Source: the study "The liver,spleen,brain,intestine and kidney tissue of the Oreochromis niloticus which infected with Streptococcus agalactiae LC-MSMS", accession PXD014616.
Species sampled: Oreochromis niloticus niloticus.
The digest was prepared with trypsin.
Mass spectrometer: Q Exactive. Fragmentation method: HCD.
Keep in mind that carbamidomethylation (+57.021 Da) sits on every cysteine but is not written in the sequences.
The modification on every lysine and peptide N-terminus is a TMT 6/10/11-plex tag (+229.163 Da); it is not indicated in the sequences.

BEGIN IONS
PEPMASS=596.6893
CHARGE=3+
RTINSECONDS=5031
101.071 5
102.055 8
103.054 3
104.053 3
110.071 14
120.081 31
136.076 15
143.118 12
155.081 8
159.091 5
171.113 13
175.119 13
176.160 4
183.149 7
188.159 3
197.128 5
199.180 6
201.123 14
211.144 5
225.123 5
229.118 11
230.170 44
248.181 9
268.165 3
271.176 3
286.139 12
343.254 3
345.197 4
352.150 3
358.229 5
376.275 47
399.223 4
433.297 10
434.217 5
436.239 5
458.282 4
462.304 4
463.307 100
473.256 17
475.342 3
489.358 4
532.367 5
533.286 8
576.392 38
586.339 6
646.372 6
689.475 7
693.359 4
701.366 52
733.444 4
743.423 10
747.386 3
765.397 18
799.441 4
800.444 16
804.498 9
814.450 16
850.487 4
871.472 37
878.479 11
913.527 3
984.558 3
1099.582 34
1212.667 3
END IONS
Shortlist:
1. QDLDLGLDLISK (very high, 99%)
Formula: C74[13C]8H140N16[15N]2O25 | Calculated monoisotopic mass: 1787.0446 Da | Precursor mass error: +0.8 ppm | Intensity explained: 63% | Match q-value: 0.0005 | Organism: Oreochromis niloticus
Peak annotations: y2 463.307 | b4 701.366 | y1 376.275 | cleaved tag 230.170 | y3 576.392 | b6 871.472 | b8 1099.582 | b2 473.256 | b5 814.450 | int. IS 201.123 | int. LG 171.113 | int. LG-CO 143.118 | int. DLG 286.139 | int. DL 229.118 | y5 804.498 | y4 689.475 | b3 586.339 | b1 358.229 | Imm-Q 101.071 | int. LDLG 399.223 | b7 984.558 | b9 1212.667
Another precursor seems to contribute: DLYSGLIGPLVVCR/3 at m/z 597.67, with y1 175.119 | y3 434.217 | b2 458.282 | y4 533.286 | y5 646.372 | y6 743.423 | b5 765.397 | y7 800.444 | b6 878.479 | y8 913.527